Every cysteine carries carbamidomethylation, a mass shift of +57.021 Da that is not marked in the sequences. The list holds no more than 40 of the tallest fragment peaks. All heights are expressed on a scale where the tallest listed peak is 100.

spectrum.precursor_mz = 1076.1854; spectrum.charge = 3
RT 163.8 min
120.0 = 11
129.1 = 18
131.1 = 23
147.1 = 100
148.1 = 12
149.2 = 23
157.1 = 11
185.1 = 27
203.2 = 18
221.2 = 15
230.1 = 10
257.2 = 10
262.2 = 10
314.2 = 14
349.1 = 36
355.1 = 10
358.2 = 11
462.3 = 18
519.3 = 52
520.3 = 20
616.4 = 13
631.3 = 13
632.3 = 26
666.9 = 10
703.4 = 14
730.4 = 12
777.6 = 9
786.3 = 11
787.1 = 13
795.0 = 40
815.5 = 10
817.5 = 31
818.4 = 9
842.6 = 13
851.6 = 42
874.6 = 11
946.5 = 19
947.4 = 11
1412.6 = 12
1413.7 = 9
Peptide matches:
1. LAESTEDQNNETQQLLFTAFENALGLSDK | 99%
Elemental formula: C138H216N36O53
Mass error: +0.9 ppm
Matched intensity: 73%
Specificity: one end was not made by the enzyme
Assigned peaks:
120.0 = 11 F immonium
129.1 = 18 y1-18
131.1 = 23 unassigned
147.1 = 100 y1
148.1 = 12 unassigned
149.2 = 23 unassigned
157.1 = 11 a2
185.1 = 27 b2
203.2 = 18 unassigned
221.2 = 15 unassigned
230.1 = 10 unassigned
257.2 = 10 unassigned
262.2 = 10 y2
314.2 = 14 b3
349.1 = 36 y3
355.1 = 10 unassigned
358.2 = 11 unassigned
462.3 = 18 y4
519.3 = 52 y5
520.3 = 20 y5 M+1
616.4 = 13 b11^2
631.3 = 13 b6
632.3 = 26 y6
666.9 = 10 b12^2
703.4 = 14 y7
730.4 = 12 unassigned
777.6 = 9 unassigned
786.3 = 11 unassigned
787.1 = 13 unassigned
795.0 = 40 b14^2
815.5 = 10 unassigned
817.5 = 31 y8
818.4 = 9 y8 M+1
842.6 = 13 b15-18^2
851.6 = 42 b15^2
874.6 = 11 unassigned
946.5 = 19 y9
947.4 = 11 y9 M+1
1412.6 = 12 y13
1413.7 = 9 unassigned

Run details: Protease: trypsin. For these spectra the fragmentation method was HCD. Fragment masses are of low resolution, good to about 0.5 m/z.